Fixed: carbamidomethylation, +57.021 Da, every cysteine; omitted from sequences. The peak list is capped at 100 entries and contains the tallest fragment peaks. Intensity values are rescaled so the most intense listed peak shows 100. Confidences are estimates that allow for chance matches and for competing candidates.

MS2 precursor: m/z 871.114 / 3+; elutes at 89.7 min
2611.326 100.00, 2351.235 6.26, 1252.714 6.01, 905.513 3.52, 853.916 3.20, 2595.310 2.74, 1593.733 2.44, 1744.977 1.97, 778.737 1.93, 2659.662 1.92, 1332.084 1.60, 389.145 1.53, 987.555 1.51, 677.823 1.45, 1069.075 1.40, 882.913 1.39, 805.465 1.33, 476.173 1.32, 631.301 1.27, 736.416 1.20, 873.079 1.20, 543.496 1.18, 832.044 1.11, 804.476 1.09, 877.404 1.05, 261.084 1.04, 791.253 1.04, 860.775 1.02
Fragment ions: 905.51 (y8); 1252.71 (y11); 804.48 (y14++); 1744.98 (y15); 2351.24 (y20); 389.15 (b3); 476.17 (b4); 1593.73 (b13); 853.92 (b14++); 2611.33 (p)
Ranked matches:
1. MEQSYDLHEILPHLGISNVFLR - 90%
Molecular formula: C118H183N31O34S | Theoretical neutral mass: 2610.3264 Da | Intensity explained: 83% | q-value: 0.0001 | Observed mass: 2610.320 Da | Order taken from the database: M1-E2, Y5-L7, E9-L11, P12-H13, G15-R22

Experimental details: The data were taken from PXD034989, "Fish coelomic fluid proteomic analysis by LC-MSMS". Digestion of the proteins employed trypsin. These spectra were measured on timsTOF Pro.